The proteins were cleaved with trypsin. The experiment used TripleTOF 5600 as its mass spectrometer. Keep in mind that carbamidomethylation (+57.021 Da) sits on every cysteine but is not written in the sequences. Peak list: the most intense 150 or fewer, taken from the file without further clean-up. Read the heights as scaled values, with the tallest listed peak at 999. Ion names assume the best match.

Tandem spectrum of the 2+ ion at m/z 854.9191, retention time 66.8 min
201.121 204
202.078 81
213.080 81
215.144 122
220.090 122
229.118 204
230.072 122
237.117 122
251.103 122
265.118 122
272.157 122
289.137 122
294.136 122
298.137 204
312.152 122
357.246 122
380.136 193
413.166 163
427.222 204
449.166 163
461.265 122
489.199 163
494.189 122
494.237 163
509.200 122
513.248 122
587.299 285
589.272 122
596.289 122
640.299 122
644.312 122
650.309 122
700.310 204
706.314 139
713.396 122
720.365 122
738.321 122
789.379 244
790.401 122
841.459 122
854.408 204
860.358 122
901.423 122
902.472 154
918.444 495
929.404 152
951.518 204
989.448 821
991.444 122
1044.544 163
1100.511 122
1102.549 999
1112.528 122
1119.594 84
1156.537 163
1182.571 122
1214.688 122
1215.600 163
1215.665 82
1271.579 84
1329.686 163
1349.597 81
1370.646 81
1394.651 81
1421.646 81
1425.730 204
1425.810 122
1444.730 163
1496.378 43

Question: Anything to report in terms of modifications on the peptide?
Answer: Modifications to report: none.

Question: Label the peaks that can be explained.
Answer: 587.299 = y4, 789.379 = y6, 918.444 = y7, 1102.549 = y9, 1215.665 = y10, 1329.686 = y11, 1444.730 = y12, 265.118 = b2, 494.189 = b4, 720.365 = b6, 901.423 = y7-NH3, 589.272 = b5-H2O

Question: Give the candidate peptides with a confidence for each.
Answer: TYDNILAETTPWER [probable, 90%]